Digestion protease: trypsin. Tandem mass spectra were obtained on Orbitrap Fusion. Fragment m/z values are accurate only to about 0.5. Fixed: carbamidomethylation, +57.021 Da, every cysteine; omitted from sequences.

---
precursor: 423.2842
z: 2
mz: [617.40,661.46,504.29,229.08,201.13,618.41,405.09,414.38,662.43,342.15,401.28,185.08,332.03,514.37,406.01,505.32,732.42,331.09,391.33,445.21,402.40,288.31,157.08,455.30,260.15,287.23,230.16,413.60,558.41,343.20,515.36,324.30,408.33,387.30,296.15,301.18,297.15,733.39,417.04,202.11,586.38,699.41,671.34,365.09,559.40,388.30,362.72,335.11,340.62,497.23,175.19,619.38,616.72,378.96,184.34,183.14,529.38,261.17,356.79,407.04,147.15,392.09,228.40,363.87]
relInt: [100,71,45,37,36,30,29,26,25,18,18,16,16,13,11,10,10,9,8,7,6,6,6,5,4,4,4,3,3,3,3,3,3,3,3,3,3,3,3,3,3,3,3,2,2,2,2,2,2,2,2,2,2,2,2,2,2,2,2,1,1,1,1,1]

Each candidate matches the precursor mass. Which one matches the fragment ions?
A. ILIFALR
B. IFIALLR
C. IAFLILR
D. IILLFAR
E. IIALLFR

Candidate C, IAFLILR.

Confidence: 99%
Interpreted peaks: 288.31 [y2 +LR] | 401.28 [y3 +I] | 514.37 [y4 +L] | 661.46 [y5 +F] | 331.09 [y5^2] | 732.42 [y6 +A] | 185.08 [b2 +IA] | 332.03 [b3 +F] | 445.21 [b4 +L] | 558.41 [b5 +I] | 671.34 [b6 +L] | 414.38 [precursor-H2O^2] | 402.40 [y3 M+1] | 515.36 [y4 M+1] | 662.43 [y5 M+1] | 733.39 [y6 M+1]